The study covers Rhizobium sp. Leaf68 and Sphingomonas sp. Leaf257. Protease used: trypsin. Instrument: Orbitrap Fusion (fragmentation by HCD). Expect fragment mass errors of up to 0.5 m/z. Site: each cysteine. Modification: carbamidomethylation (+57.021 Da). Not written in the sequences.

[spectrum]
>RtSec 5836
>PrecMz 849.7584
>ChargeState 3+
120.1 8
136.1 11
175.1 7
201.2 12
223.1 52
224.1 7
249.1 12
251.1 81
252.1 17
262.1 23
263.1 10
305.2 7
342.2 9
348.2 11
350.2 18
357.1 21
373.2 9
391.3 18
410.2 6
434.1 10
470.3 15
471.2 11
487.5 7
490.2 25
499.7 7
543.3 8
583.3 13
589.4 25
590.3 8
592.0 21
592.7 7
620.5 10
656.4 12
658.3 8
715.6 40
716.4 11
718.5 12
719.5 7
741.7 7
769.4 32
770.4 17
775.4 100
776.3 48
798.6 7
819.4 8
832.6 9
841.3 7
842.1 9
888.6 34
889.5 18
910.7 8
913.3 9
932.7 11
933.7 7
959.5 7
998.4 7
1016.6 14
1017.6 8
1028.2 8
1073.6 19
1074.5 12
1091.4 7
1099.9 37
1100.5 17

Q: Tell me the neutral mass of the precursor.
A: It is 2546.253 Da, since (m/z − 1.00728) × 3 gives that value.

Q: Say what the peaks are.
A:
- 175.1: y(1) +R
- 262.1: y(2) +S
- 391.3: y(3) +E
- 490.2: y(4) +V
- 589.4: y(5) +V
- 718.5: y(6) +E
- 775.4: y(7) +G
- 888.6: y(8) +I
- 959.5: y(9) +A
- 1016.6: y(10) +G
- 1073.6: y(11) +G
- 715.6: y(14)++ +PMQ
- 1099.9: y(21)++
- 251.1: b(2) +SY
- 350.2: b(3) +V
- 819.4: b(7)
- 373.2: y(3)-H2O
- 1100.5: b(10)-H2O
- 223.1: a(2)
- 120.1: imm(F)
- 136.1: imm(Y)
- 590.3: y(5) iso1
- 719.5: y(6) iso1
- 776.3: y(7) iso1
- 889.5: y(8) iso1
- 1017.6: y(10) iso1
- 1074.5: y(11) iso1

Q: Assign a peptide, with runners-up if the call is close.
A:
1) SYVPPFQLGEPMQGGAIGEVVESR | 0.99

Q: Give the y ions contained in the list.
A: y1, y2, y3, y4, y5, y6, y7, y8, y9, y10, y11, y14 and y21.

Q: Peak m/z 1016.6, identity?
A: m/z 1016.6 is y(10): the last 10 residues (GAIGEVVESR), charge 1+.

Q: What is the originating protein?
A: NADP-dependent oxidoreductase (NS258_13200, A0A147J6F4, Sphingomonas sanguinis), residues 58 to 81 (shared; other genes: 4).